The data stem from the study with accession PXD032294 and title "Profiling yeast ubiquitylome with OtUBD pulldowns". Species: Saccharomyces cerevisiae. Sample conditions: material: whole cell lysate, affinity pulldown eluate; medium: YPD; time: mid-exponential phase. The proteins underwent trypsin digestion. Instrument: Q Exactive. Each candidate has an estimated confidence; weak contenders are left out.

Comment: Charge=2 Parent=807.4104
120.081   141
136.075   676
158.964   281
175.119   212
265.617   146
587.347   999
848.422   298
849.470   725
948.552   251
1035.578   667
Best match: EGYTQSVYVPLTTR [90%]
PTMs: none | Chemical formula: C72H112N18O24 | Calculated monoisotopic mass: 1612.8097 Da | Intensity explained: 80% | Cleavages seen: 5 of 13 | Organism: Saccharomyces cerevisiae | Neutral mass: 1612.806 Da
Matched peaks:
120.081   141 [unknown]
136.075   676 [immonium Y]
158.964   281 [unknown]
175.119   212 [y1]
265.617   146 [unknown]
587.347   999 [y5]
848.422   298 [unknown]
849.470   725 [y7]
948.552   251 [y8]
1035.578   667 [y9]